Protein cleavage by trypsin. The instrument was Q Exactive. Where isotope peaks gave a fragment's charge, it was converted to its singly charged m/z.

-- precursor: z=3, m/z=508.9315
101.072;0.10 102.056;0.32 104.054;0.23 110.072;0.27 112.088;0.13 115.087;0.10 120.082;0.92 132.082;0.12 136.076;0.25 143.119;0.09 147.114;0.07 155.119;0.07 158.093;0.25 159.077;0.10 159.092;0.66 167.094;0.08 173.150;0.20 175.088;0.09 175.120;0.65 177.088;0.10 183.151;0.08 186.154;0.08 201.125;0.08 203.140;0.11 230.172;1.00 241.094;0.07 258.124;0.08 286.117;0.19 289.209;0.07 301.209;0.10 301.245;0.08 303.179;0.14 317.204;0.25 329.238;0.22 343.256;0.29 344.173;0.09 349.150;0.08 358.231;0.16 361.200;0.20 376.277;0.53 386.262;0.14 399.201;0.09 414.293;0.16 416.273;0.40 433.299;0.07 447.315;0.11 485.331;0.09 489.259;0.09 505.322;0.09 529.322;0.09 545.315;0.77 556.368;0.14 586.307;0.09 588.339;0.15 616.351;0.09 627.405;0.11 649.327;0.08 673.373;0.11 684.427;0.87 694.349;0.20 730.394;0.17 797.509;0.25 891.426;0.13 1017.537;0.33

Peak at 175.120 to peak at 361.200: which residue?
Delta = 186.080; match: tryptophan (W) (residue mass 186.079).

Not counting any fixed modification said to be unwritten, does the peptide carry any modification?
Yes. Present: a TMT 6/10/11-plex tag on the N-terminus.

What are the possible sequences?
(+229.16)-SVEAGGTWFWR [confident]

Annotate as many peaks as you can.
tag ion 230.172; immonium F 120.082; b3 545.315; immonium W 159.092; y1 175.120; b2 416.273; immonium E 102.056; b1 317.204; y1-NH3 158.093; y2 361.200; y4 694.349; b6 730.394; immonium R-NH3 112.088; y7-H2O 891.426; b5 673.373; b4 616.351; y2-NH3 344.173; a1 289.209

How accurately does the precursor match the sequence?
Against the calculated m/z of 508.9314, the error is +0.2 ppm.

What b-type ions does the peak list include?
b1, b2, b3, b4, b5 and b6.

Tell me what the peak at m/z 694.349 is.
m/z 694.349 represents y4, namely the last 4 residues (WFWR), charge 1+.

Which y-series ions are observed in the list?
y1, y2 and y4.